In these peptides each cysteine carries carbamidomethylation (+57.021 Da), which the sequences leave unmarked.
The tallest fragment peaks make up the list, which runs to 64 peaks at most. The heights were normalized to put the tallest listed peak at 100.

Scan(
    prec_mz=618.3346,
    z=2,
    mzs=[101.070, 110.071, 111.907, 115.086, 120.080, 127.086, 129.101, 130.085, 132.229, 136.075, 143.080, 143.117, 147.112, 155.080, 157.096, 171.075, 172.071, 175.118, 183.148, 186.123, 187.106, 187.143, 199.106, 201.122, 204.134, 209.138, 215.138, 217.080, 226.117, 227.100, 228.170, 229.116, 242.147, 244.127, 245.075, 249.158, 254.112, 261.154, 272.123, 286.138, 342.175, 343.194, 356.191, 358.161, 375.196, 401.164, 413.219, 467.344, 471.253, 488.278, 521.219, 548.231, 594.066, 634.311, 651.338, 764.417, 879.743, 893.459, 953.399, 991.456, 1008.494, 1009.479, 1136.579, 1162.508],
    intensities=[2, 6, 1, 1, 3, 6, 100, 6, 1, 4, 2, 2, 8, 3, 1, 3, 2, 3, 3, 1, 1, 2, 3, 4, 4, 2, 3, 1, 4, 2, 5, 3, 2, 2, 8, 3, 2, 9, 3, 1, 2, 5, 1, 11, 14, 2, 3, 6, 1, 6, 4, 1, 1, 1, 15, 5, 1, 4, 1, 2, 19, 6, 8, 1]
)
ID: no reliable match
Observed mass: 1234.655 Da

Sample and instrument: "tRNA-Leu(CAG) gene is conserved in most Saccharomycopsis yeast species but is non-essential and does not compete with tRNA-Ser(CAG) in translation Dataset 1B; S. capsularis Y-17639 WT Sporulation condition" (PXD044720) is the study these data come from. Sample from Saccharomycopsis capsularis. Cells from YM agar (25 °C, 24 days) lysed and digested with LysC/trypsin using Preomics iST kit, with or without iST fractionation; C18 nanoLC, 60 or 180 min gradient, Q Exactive DDA top-12 HCD. The sample: strain: Y-17639; genotype: wild type; material: cells; medium: YM agar; time: 24 days; condition: sporulation. Digestion: trypsin. The instrument was Q Exactive. Processing: isotope clusters collapsed and converted to charge 1; other peaks left as measured.